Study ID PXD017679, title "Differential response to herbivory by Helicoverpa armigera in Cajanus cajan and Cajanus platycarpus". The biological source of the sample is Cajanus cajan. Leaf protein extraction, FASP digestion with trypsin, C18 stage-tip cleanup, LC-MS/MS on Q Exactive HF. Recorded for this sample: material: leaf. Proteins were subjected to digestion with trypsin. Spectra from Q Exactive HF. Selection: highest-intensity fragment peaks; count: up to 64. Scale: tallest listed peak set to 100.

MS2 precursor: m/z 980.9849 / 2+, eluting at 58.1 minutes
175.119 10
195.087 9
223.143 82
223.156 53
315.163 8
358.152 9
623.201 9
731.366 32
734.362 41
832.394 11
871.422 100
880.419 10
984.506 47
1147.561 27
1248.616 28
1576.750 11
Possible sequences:
- AINSNGGVTYIHC(+57.02)TAGLGR 0.90
Modifications: carbamidomethylation on C13
Calculated mass: 1959.9585 Da
Mass error: -1.7 ppm
Bond coverage: 7 of 18
From protein: Dual specificity protein phosphatase 4 (KK1_023066, A0A151T0U4)
Organism: Cajanus cajan
Observed mass: 1959.955 Da
What each peak is: 175.12 (y1) | 731.37 (y14^2) | 734.36 (y7) | 871.42 (y8) | 880.42 (y17-17^2) | 984.51 (y9) | 1147.56 (y10) | 1248.62 (y11)